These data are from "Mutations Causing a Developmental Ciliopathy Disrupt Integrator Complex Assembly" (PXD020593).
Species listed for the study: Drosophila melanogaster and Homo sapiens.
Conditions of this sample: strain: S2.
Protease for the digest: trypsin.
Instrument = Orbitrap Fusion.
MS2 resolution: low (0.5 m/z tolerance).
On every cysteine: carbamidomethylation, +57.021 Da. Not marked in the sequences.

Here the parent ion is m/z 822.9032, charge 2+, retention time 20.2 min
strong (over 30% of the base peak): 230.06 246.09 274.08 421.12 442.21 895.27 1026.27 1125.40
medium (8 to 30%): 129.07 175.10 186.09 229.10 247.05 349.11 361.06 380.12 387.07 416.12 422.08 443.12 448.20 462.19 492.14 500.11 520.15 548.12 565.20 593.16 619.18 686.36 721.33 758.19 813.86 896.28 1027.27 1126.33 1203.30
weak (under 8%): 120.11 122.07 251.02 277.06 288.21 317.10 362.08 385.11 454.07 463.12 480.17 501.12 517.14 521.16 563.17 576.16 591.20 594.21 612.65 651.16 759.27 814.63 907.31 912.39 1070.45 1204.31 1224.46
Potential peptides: {"CIFVVMHSNDPVAR": "confident"}
Chemical formula: C71H113N21O20S2
Monoisotopic mass: 1643.7912 Da
Intensity explained: 68%
Bonds covered: 8 of 13
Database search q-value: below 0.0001
Source protein: Integrator complex subunit 7 (defl, Q9VT41)
Measured neutral mass: 1643.792 Da
Annotated peaks: 175.10 [y1], 442.21 [y4], 758.19 [y7], 895.27 [y8], 448.20 [y8++], 1026.27 [y9], 1125.40 [y10], 563.17 [y10++], 1224.46 [y11], 612.65 [y11++], 686.36 [y12++], 274.08 [b2], 421.12 [b3], 520.15 [b4], 619.18 [b5], 1203.30 [b10], 229.10 [y2-NH3], 1070.45 [b9-H2O], 492.14 [a4], 591.20 [a5], 246.09 [y2 or a2], 813.86 [precursor-H2O++], 120.11 [imm(F)], 422.08 [b3 isotope], 443.12 [y4 isotope], 521.16 [b4 isotope], 759.27 [y7 isotope], 896.28 [y8 isotope], 1027.27 [y9 isotope], 1126.33 [y10 isotope], 1204.31 [b10 isotope]